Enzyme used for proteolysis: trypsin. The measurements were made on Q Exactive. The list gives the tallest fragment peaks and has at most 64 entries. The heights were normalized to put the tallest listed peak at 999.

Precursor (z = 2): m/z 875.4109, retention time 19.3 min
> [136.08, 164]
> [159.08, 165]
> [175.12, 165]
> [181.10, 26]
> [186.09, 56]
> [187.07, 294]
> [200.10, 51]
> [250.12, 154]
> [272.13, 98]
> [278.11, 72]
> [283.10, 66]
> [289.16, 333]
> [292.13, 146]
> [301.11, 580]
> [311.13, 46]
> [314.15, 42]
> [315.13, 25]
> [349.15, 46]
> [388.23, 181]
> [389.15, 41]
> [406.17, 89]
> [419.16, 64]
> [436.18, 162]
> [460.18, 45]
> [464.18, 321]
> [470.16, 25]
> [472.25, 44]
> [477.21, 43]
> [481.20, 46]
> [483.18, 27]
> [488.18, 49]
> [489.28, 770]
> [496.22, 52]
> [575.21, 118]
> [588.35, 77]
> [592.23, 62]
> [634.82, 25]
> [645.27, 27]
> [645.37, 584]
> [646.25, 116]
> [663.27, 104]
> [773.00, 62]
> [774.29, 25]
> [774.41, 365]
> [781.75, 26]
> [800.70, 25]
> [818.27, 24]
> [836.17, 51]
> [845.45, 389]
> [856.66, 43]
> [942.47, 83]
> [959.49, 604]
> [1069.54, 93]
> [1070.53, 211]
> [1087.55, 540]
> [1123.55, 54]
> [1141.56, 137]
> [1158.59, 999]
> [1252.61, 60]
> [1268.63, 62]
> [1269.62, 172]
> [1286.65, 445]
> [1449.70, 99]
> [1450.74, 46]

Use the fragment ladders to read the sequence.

Precursor neutral mass is 1748.807 Da (m/z 875.4109, charge state 2+).

y ladder (C-terminus first), start = water + proton (19.018):
y1 175.12: +156.10 = R
y2 289.16: +114.04 = N
y3 388.23: +99.07 = V
y4 489.28: +101.05 = T
y5 588.35: +99.07 = V
y6 645.37: +57.02 = G
y7 774.41: +129.04 = E
y8 845.45: +71.04 = A
y9 959.49: +114.04 = N
y10 1087.55: +128.06 = Q
y11 1158.59: +71.04 = A
y12 1286.65: +128.06 = Q
y13 1449.70: +163.05 = Y
What is left from the last y ion to MH+: 300.11 = a gap that could be H + Y, or N + W

With a proton (1.007) as the starting point, the b ladder from the N-terminus reads:
b? 187.07: +186.06 = a gap that could be W, or A + D, or E + G
b? 301.11: +114.04 = N
b? 464.18: +163.07 = Y
b? 592.23: +128.05 = Q
b? 663.27: +71.04 = A

That gives [186.06]NYQAQNAEGVTVNR; these steps do not settle the rest.

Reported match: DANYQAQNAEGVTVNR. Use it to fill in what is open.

186.06 Da is DA, whose residues add up to 186.064.
Peptide mass: 1748.808 Da (calculated).

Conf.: confident
Ions assigned: 136.08 -> imm Y, 159.08 -> a2, 175.12 -> y1, 186.09 -> int AN, 187.07 -> b2, 200.10 -> int QA, 250.12 -> int NY-CO, 272.13 -> y2-NH3, 278.11 -> int NY, 283.10 -> b3-H2O, 289.16 -> y2, 292.13 -> int YQ, 301.11 -> b3, 314.15 -> int AQN, 315.13 -> int NAE, 349.15 -> int ANY, 388.23 -> y3, 406.17 -> int NYQ, 436.18 -> a4, 464.18 -> b4, 472.25 -> y4-NH3, 489.28 -> y4, 575.21 -> b5-NH3, 588.35 -> y5, 592.23 -> b5, 634.82 -> y12-H2O^2, 645.37 -> y6, 646.25 -> b6-NH3, 663.27 -> b6, 774.41 -> y7, 845.45 -> y8, 942.47 -> y9-NH3, 959.49 -> y9, 1069.54 -> y10-H2O, 1070.53 -> y10-NH3, 1087.55 -> y10, 1141.56 -> y11-NH3, 1158.59 -> y11, 1268.63 -> y12-H2O, 1269.62 -> y12-NH3, 1286.65 -> y12, 1449.70 -> y13